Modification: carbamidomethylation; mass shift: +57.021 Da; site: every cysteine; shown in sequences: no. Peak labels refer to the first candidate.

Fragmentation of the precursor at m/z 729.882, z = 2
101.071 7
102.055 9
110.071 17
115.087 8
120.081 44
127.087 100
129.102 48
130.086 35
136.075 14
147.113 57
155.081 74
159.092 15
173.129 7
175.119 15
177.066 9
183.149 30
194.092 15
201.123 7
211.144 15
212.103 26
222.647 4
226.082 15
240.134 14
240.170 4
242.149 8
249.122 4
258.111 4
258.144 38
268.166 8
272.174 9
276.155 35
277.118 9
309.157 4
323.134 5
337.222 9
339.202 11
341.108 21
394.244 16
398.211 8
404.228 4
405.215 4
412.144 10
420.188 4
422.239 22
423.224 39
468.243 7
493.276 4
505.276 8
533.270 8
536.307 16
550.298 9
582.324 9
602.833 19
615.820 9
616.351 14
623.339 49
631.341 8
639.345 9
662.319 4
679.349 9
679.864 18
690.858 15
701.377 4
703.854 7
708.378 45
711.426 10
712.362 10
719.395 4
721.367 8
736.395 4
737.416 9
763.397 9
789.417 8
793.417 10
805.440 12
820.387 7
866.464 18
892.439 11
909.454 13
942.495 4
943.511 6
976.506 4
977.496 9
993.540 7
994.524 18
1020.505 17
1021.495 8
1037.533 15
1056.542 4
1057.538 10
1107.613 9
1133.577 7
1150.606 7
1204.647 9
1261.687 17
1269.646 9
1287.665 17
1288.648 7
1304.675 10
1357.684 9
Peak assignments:
y1: 147.113
y2: 276.155
y3: 423.224
y4: 536.307
y5: 623.339
y8: 1037.533
y9: 1150.606
y11: 1304.675
y12++: 701.377
b2: 155.081
b3: 212.103
b4: 309.157
b5: 422.239
b6: 550.298
y1-H2O: 129.102
y1-NH3: 130.086
y2-H2O: 258.144
y3-H2O: 405.215
y6-NH3: 763.397
y7-NH3: 892.439
y8-NH3: 1020.505
y9-NH3: 1133.577
y10-NH3++: 615.820
y11-NH3: 1287.665
b3-H2O: 194.092
b5-H2O: 404.228
b6-NH3: 533.270
b7-NH3: 662.319
a2: 127.087
a5: 394.244
p-NH3++: 721.367
int. SL-CO: 173.129
int. PL-CO: 183.149
int. SL: 201.123
int. PL: 211.144
int. LQ: 242.149
int. FE-CO: 249.122
int. GPL: 268.166
int. FE: 277.118
int. PLQ: 339.202
int. PLQE: 468.243
int. PGPLQ: 493.276
int. R[Deamidated]SLF: 505.276
int. PLQER[Deamidated]S: 712.362
imm. Q: 101.071
imm. E: 102.055
imm. F: 120.081
Likeliest peptide: GPGPLQER[Deamidated]SLFEK - secure, 99%
PTMs: citrullination on R8; Chemical formula: C65H103N17O21; Cleavages seen: 11 of 12

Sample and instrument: The biological material was derived from Homo sapiens. Sample conditions: material: colon tissue; method: LC-MS/MS, Q Exactive HF. Digestion protease: trypsin. The fragmentation method was HCD.